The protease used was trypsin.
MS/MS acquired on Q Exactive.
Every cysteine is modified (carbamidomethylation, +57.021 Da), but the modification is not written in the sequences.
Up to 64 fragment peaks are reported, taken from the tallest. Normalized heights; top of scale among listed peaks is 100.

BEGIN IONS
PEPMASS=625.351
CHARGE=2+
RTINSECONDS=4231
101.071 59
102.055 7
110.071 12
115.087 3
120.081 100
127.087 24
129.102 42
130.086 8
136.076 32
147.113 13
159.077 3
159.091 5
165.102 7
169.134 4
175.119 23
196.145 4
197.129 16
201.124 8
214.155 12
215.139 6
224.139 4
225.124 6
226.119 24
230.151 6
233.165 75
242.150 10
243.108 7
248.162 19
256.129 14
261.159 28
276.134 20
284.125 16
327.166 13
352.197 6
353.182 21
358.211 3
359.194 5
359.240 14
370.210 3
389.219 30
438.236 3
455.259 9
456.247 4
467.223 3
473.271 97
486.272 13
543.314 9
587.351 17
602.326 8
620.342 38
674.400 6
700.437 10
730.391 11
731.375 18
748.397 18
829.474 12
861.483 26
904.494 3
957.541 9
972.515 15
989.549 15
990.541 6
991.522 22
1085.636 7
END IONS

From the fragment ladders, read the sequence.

Neutral precursor mass: 1248.687 Da, from m/z 625.351 at charge 2+.

y ladder as read from the C-terminus, with water plus a proton (19.018) as the base:
y1 147.113: +128.095 = K
y2 248.162: +101.049 = T
y4 473.271: +225.109 = tentatively P + Q, order unknown
y5 620.342: +147.071 = F
y6 748.397: +128.055 = Q
y7 861.483: +113.086 = L/I
y8 989.549: +128.066 = Q
From the last y ion to the intact peptide (MH+): 260.15 = tentatively F + L/I, order unknown

Reading the b ions from the N-terminus, with a proton (1.007) as the start:
b2 261.159: +260.152 = tentatively F + L/I, order unknown
b3 389.219: +128.060 = Q

Sequence with mass gaps: <gap 260.152>QLQF<gap 225.109>TK. Each L may be isoleucine.

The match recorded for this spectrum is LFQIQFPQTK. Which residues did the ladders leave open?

260.152 Da is LF, whose residues add up to 260.152.
225.109 Da is PQ, whose residues add up to 225.111.
Calculated mass 1248.687 Da; observed 1248.687 Da.

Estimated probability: 0.99
Annotated peaks: 147.113 = y1 | 248.162 = y2 | 473.271 = y4 | 620.342 = y5 | 748.397 = y6 | 861.483 = y7 | 989.549 = y8 | 261.159 = b2 | 389.219 = b3 | 129.102 = y1-H2O | 130.086 = y1-NH3 | 230.151 = y2-H2O | 358.211 = y3-H2O | 359.194 = y3-NH3 | 455.259 = y4-H2O | 456.247 = y4-NH3 | 602.326 = y5-H2O | 730.391 = y6-H2O | 731.375 = y6-NH3 | 972.515 = y8-NH3 | 486.272 = y8-H2O^2 | 233.165 = a2 | 214.155 = internal QI-CO | 226.119 = internal PQ | 242.150 = internal QI | 276.134 = internal FQ | 327.166 = internal PQT | 370.210 = internal QIQ | 101.071 = Q immonium | 120.081 = F immonium